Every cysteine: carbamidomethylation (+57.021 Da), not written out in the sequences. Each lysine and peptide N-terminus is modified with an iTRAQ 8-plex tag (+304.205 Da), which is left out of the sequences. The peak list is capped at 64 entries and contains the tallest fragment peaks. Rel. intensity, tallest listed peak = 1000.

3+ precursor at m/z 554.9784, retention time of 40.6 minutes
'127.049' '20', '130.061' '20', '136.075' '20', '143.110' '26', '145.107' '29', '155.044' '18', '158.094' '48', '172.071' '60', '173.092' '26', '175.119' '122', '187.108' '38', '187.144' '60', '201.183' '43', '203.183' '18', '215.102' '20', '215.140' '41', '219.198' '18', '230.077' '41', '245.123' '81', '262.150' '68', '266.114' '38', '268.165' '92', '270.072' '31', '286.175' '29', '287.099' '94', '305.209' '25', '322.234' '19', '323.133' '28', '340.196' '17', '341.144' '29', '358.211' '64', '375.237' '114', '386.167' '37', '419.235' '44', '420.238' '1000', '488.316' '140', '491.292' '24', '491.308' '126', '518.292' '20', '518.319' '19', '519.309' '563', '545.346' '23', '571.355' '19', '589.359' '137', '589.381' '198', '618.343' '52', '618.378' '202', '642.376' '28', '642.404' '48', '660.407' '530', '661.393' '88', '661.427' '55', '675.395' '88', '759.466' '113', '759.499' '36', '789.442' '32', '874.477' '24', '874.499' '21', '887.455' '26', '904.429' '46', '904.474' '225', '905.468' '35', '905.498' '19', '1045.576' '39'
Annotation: 420.238 is b1, 519.309 is b2, 660.407 is y6, 904.474 is b6, 618.378 is b3, 488.316 is y4, 589.359 is y5, 491.308 is a2, 175.119 is y1, 375.237 is y3, 759.466 is y7, 287.099 is internal GND, 268.165 is internal ATI-H2O, 675.395 is b4, 245.123 is y2-NH3, 262.150 is y2, 358.211 is y3-NH3, 172.071 is internal GN, 187.144 is internal TI-CO, 158.094 is y1-NH3, 642.404 is y6-H2O, 215.140 is internal TI, 230.077 is internal ND, 1045.576 is y10, 187.108 is internal DV-CO, 386.167 is internal VGND, 789.442 is b5, 286.175 is internal ATI, 173.092 is internal AT, 887.455 is b6-NH3, 874.499 is y8, 215.102 is internal DV, 571.355 is y5-H2O
Possible identities:
1) DVVGNDVATILSR, 0.99
Modified residues: only the fixed ones
Elemental formula: C64[13C]7H123N20[15N]O24
Precursor mass error: -7.3 ppm
Protein: Wiskott-Aldrich syndrome protein family member (WASF2, A0ABI8ANI2)
Taxon: Felis catus
Neutral mass: 1661.913 Da

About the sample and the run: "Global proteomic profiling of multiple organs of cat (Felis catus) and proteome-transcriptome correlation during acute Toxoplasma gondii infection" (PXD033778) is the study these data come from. Species: Felis catus. Sample details: time: 7 days post-infection. Protein cleavage by trypsin. These spectra were measured on TripleTOF 5600.